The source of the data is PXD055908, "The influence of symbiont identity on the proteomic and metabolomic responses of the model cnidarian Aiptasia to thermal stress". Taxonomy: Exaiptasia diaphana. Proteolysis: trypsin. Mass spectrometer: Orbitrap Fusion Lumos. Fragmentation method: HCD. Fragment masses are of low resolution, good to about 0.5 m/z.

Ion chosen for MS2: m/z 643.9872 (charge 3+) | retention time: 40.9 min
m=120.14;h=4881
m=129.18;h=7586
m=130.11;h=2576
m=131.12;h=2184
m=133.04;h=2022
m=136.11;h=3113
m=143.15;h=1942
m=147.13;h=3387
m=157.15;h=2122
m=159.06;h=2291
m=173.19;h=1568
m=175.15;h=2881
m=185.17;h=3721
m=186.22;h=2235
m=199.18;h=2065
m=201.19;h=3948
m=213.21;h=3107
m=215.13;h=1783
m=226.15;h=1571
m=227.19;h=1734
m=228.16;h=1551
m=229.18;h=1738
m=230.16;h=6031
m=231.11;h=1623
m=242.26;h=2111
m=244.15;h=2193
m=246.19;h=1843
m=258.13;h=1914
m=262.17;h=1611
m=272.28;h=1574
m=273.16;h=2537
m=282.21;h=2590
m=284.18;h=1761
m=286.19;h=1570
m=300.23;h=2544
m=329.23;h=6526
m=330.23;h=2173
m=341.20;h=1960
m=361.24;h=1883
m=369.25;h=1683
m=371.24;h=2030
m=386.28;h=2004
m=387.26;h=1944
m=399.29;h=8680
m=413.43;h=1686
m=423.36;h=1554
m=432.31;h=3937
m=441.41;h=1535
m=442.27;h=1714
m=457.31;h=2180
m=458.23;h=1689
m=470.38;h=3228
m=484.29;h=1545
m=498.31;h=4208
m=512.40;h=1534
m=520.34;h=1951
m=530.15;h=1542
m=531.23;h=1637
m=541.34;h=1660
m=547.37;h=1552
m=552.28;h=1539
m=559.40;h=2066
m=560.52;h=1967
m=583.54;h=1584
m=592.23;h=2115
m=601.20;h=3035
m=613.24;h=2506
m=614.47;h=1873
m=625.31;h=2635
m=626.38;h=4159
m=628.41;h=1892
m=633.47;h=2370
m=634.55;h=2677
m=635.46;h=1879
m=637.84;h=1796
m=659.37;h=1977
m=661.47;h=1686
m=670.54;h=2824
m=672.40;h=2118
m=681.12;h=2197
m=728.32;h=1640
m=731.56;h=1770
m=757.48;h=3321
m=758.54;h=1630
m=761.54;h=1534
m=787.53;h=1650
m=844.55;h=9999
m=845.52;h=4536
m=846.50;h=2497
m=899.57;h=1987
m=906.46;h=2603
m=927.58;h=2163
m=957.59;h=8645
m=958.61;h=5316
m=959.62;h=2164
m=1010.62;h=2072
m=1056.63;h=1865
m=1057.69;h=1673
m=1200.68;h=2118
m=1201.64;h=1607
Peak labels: 129.18: y1-H2O; 147.13: y1; 136.11: imm(Y); 601.20: y10++; 273.16: b2; 159.06: b1; 681.12: y11++; 457.31: b4; 1200.68: y10; 386.28: b3; 659.37: y5; 1201.64: y10 isotope; 423.36: y3; 552.28: y9++ or b5-H2O
Leading candidate: [+57.0215]-TNLALC[+57.0215]PNDNTVHIYK (confidence 85%)
Modified residues: carbamidomethylation on the N-terminus and carbamidomethylation on C6
Chemical formula: C83H132N24O27S
Precursor mass error: -0.9 ppm
Intensity explained: 14%
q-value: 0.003
Observed mass: 1928.940 Da
Residues whose order the peaks leave open: P7-T11, V12-H13, I14-Y15